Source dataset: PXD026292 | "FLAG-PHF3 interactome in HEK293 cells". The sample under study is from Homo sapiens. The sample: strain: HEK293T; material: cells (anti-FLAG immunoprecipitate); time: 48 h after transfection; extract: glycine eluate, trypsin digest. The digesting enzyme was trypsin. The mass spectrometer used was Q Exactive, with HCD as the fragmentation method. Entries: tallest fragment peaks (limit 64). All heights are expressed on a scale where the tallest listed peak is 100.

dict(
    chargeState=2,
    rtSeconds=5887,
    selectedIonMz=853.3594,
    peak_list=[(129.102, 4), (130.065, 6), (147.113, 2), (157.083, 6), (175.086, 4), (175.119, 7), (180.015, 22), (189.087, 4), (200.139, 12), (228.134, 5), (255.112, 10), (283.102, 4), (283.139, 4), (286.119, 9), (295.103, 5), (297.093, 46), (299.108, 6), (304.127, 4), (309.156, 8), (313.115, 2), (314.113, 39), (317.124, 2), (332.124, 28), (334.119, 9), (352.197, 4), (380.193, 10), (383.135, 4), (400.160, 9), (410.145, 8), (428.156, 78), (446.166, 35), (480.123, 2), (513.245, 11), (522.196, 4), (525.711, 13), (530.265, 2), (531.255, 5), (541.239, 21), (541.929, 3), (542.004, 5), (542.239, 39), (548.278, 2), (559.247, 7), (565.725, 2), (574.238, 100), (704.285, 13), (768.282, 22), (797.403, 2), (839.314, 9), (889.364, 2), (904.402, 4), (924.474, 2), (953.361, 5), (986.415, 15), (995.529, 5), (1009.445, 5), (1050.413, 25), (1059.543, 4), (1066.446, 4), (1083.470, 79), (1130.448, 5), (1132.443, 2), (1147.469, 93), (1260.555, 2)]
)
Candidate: EW[Oxidation]NLPPNAPAC[Methylthio]M[Oxidation]ER - moderate
Annotated peaks: 175.119 -> y1; 768.282 -> y6; 839.314 -> y7; 953.361 -> y8; 1050.413 -> y9; 525.711 -> y9^2+; 1147.469 -> y10; 574.238 -> y10^2+; 1260.555 -> y11; 332.124 -> b2; 446.166 -> b3; 559.247 -> b4; 704.285 -> y6-CH4SO; 889.364 -> y8-CH4SO; 986.415 -> y9-CH4SO; 1083.470 -> y10-CH4SO; 1130.448 -> y10-NH3; 542.239 -> y10-CH4SO^2+; 565.725 -> y10-NH3^2+; 314.113 -> b2-H2O; 428.156 -> b3-H2O; 541.239 -> b4-H2O; 304.127 -> a2; 531.255 -> a4; 200.139 -> int(NL-CO); 228.134 -> int(NL); 283.139 -> int(PNA); 309.156 -> int(PPN); 317.124 -> int(W[Oxidation]N); 380.193 -> int(PPNA); 548.278 -> int(PPNAPA)